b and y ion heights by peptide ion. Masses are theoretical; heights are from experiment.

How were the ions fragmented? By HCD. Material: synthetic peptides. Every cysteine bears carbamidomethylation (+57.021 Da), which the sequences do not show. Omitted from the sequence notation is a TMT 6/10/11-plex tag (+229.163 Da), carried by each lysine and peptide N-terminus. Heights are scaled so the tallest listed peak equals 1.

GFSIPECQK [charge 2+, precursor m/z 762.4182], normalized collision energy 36
287.192,0.110 = b1
376.276,0.150 = y1
434.260,0.150 = b2
445.734,0.040 = y5++
504.334,0.070 = y2
521.292,0.570 = b3
634.376,0.440 = b4
664.365,0.180 = y3
793.408,0.040 = y4
860.472,0.070 = b6
890.460,1.000 = y5
1003.544,0.080 = y6
1020.502,0.040 = b7
1090.576,0.080 = y7
1148.561,0.030 = b8
1237.645,0.030 = y8

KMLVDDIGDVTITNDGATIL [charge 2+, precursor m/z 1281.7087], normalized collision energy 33
245.186,0.044 = y2
346.234,0.022 = y3
587.428,0.156 = b1
703.362,0.022 = y7
718.469,0.100 = b2
772.942,0.700 = b10++
804.410,0.033 = y8
823.465,1.000 = b11++
831.553,0.133 = b3
880.007,0.300 = b12++
930.531,0.189 = b13++
987.553,0.111 = b14++
1045.066,0.411 = b15++
1073.577,0.278 = b16++
1109.095,0.233 = b17++
1159.619,0.167 = b18++
1160.675,0.456 = b6
1216.161,0.033 = b19++
1273.759,0.189 = b7
1330.781,0.067 = b8
1445.807,0.245 = b9
1544.876,0.167 = b10
1645.923,0.089 = b11
1759.008,0.056 = b12
1860.055,0.022 = b13

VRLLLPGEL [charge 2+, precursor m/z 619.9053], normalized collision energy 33
132.102,0.060 = y1
261.145,0.040 = y2
318.166,0.030 = y3
329.239,0.020 = b1
356.258,0.090 = b4++
412.800,0.380 = b5++
415.219,0.680 = y4
461.326,0.190 = b6++
485.340,0.030 = b2
489.837,0.130 = b7++
528.303,0.060 = y5
554.358,1.000 = b8++
598.424,0.020 = b3
711.508,0.090 = b4
824.592,0.420 = b5
910.572,0.020 = y8
978.666,0.050 = b7
1107.709,0.050 = b8

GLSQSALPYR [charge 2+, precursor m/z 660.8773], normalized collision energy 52
175.119,1.000 = y1
287.192,0.820 = b1
338.182,0.080 = y2
400.276,0.700 = b2
435.235,0.260 = y3
487.308,0.680 = b3
548.319,0.060 = y4
615.366,0.790 = b4
619.356,0.030 = y5
702.398,0.630 = b5
706.388,0.040 = y6
773.435,0.120 = b6
834.447,0.010 = y7
921.479,0.020 = y8

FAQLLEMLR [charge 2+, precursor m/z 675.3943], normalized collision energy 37
175.119,0.870 = y1
288.203,0.070 = y2
377.239,0.440 = b1
419.243,0.470 = y3
448.276,0.260 = b2
548.286,0.040 = y4
576.334,0.610 = b3
661.370,0.120 = y5
689.418,0.830 = b4
774.454,0.170 = y6
802.502,0.450 = b5
902.513,0.210 = y7
931.545,1.000 = b6
973.550,0.610 = y8
1062.586,0.360 = b7
1175.670,0.190 = b8

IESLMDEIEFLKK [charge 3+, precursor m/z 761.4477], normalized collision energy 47
343.254,0.800 = b1
367.270,0.060 = y2++
376.276,0.900 = y1
423.812,0.100 = y3++
472.297,0.840 = b2
497.347,0.150 = y4++
559.329,1.000 = b3
618.410,0.110 = y6++
672.413,0.720 = b4
682.931,0.050 = y7++
733.534,0.280 = y2
803.453,0.220 = b5
846.618,0.130 = y3
918.480,0.930 = b6
993.686,0.120 = y4
1047.523,0.490 = b7
1122.729,0.100 = y5
1160.607,0.120 = b8
1289.650,0.140 = b9
1436.718,0.050 = b10

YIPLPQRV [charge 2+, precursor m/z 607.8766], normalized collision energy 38
274.187,0.061 = y2
393.234,1.000 = b1
499.299,0.182 = y4
506.318,1.000 = b2
549.337,0.212 = b7++
603.370,0.121 = b3
612.383,0.030 = y5
709.436,0.849 = y6
716.454,0.697 = b4
822.520,0.212 = y7
941.566,0.061 = b6

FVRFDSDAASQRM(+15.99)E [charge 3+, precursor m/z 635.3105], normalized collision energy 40
148.060,0.090 = y1
295.096,0.030 = y2
316.708,0.230 = b3++
377.239,0.190 = b1
390.242,0.030 = b4++
404.685,0.010 = y7++
447.755,1.000 = b5++
451.197,0.010 = y3
476.307,0.180 = b2
491.271,0.060 = b6++
548.785,0.890 = b7++
584.303,0.220 = b8++
619.822,0.270 = b9++
663.338,0.160 = b10++
666.288,0.030 = y5
727.367,0.140 = b11++
808.362,0.030 = y7
894.503,0.020 = b5
1010.421,0.010 = y9
1096.562,0.020 = b7
1167.600,0.010 = b8
1238.637,0.010 = b9

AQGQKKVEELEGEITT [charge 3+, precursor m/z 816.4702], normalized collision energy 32
120.066,0.071 = y1
221.113,0.262 = y2
301.207,0.048 = b1
429.266,0.024 = b2
664.935,0.048 = b6++
714.469,0.071 = b7++
778.990,0.119 = b8++
843.511,0.119 = b9++
900.053,0.095 = b10++
964.575,0.191 = b11++
993.085,0.119 = b12++
1057.607,1.000 = b13++
1114.149,0.191 = b14++
1164.672,0.024 = b15++

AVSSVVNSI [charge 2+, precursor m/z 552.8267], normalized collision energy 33
132.102,0.060 = y1
219.134,0.250 = y2
301.207,0.030 = b1
333.177,0.070 = y3
400.276,0.050 = b2
574.340,0.380 = b4
673.408,1.000 = b5
772.477,0.620 = b6
886.520,0.180 = b7
973.552,0.030 = b8

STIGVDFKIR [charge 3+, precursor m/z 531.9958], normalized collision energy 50
175.119,1.000 = y1
288.203,0.210 = y2
317.202,0.440 = b1
396.768,0.400 = y4++
418.250,0.970 = b2
531.334,0.270 = b3
588.355,0.680 = b4
687.424,0.130 = b5
792.529,0.110 = y4
802.451,0.330 = b6
907.556,0.100 = y5
1063.646,0.070 = y7

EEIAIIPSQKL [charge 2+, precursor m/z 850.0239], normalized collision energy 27
359.213,0.130 = b1
488.255,0.230 = b2
489.360,0.060 = y2
601.339,0.260 = b3
617.418,0.030 = y3
672.377,0.260 = b4
704.450,0.030 = y4
784.477,0.300 = b10++
785.461,0.470 = b5
801.503,1.000 = y5
898.545,0.780 = b6
914.587,0.340 = y6
1027.671,0.110 = y7
1098.708,0.160 = y8
1211.792,0.070 = y9

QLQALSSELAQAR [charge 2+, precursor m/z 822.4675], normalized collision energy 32
175.119,0.390 = y1
246.156,0.070 = y2
358.229,1.000 = b1
374.215,0.060 = y3
445.252,0.090 = y4
471.313,0.490 = b2
558.336,0.300 = y5
599.371,0.510 = b3
670.409,0.390 = b4
687.378,0.050 = y6
774.410,0.130 = y7
783.493,0.360 = b5
861.442,0.340 = y8
870.525,0.150 = b6
957.557,0.060 = b7
974.527,0.260 = y9
1045.564,0.390 = y10
1086.599,0.280 = b8
1173.622,0.400 = y11
1199.683,0.140 = b9
1270.720,0.120 = b10
1286.706,0.470 = y12
1398.779,0.070 = b11
1469.816,0.090 = b12

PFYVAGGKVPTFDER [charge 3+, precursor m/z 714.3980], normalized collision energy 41
175.119,0.400 = y1
304.162,1.000 = y2
419.188,0.020 = y3
474.291,0.170 = b2
566.257,0.010 = y4
637.355,0.180 = b3
639.356,0.020 = y9++
639.884,0.130 = b8++
667.305,0.010 = y5
689.418,0.060 = b9++
703.385,0.020 = y11++
736.423,0.100 = b4
752.920,0.020 = y12++
764.357,0.130 = y6
807.460,0.040 = b5
834.451,0.020 = y13++
863.426,0.020 = y7
919.516,0.030 = b13++
921.503,0.020 = b7
984.038,0.010 = b14++
1220.684,0.010 = y8
1277.705,0.010 = y9
1334.727,0.010 = y10
1405.764,0.020 = y11